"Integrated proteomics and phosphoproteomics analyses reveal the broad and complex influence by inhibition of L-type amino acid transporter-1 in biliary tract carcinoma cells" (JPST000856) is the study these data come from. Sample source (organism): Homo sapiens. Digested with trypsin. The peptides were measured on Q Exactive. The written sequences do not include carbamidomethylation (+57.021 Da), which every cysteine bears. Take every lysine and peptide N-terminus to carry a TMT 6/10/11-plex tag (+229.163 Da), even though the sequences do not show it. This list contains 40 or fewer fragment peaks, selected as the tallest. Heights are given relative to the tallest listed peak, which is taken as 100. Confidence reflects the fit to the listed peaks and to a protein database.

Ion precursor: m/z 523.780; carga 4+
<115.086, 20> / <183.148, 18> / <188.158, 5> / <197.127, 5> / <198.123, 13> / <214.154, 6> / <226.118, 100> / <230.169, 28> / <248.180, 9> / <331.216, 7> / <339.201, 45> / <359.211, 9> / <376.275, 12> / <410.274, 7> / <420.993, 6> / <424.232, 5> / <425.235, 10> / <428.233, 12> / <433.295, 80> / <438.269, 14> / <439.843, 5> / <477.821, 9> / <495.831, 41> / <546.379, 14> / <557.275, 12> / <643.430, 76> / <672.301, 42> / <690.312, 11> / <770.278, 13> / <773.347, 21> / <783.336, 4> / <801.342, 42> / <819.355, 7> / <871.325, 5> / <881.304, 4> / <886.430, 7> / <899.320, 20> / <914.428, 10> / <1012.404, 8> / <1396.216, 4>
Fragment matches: 376.275 -> y1, 433.295 -> y2, 546.379 -> y3, 643.430 -> y4, 359.211 -> b1, 770.278 -> b4, 899.320 -> b5, 1012.404 -> b6, 428.233 -> b2-H3PO4, 557.275 -> b3-H3PO4, 672.301 -> b4-H3PO4, 801.342 -> b5-H3PO4, 881.304 -> b5-H2O, 914.428 -> b6-H3PO4, 331.216 -> a1, 871.325 -> a5, 197.127 -> internal VP, 198.123 -> internal PQ-CO, 226.118 -> internal PQ, 339.201 -> internal IPQ, 438.269 -> internal PQLV, 230.169 -> intact tag
Rank 1: ES(+79.97)EDEIPQLVPIGK (99%)
Chemical formula: C84[13C]8H153N18[15N]2O32P
Calculated mass: 2091.0906 Da
Explained intensity: 75%
Organism: Homo sapiens
Neutral mass: 2091.091 Da
Cleavage: one end was not made by the enzyme